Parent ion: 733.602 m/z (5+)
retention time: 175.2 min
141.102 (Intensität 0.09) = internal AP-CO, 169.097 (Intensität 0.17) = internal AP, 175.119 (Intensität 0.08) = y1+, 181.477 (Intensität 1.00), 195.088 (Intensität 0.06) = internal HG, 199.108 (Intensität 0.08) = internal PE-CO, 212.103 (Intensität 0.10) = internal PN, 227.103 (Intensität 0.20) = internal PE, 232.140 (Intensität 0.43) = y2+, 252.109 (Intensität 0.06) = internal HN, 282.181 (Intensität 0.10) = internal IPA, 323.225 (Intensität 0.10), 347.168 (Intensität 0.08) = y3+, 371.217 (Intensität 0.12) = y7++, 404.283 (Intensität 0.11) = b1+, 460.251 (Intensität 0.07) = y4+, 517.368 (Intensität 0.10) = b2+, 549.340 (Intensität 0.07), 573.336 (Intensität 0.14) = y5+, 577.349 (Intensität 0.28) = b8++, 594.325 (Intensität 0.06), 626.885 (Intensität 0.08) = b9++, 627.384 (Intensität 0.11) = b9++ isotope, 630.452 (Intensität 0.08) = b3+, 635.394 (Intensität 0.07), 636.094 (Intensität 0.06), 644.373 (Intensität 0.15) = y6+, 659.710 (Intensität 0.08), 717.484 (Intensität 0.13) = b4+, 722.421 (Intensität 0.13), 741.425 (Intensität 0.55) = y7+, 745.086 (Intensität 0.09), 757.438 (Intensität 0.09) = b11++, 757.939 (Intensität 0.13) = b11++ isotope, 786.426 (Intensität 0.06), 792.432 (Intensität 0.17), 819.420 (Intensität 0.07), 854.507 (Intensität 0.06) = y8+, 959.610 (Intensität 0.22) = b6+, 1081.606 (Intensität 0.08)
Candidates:
1. [TMTpro]-VLLSLEHGVW[Trp->Kynurenin]APNLHFHNPNPEIPALLDGR: high, 85%
Explained intensity: 66%; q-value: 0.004; Order not shown by the fragments: L5-E6, H7-G8, W10-A11, P12-E22

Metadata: Species in the dataset: Homo sapiens and Mus musculus. Experimental condition: run type: fraction series; material: hippocampus; tmt channels: wild type and Crbn knockout mice (4 each); fraction: 7. Proteins were subjected to digestion with trypsin. Precursors were fragmented using HCD; instrument: Orbitrap Eclipse.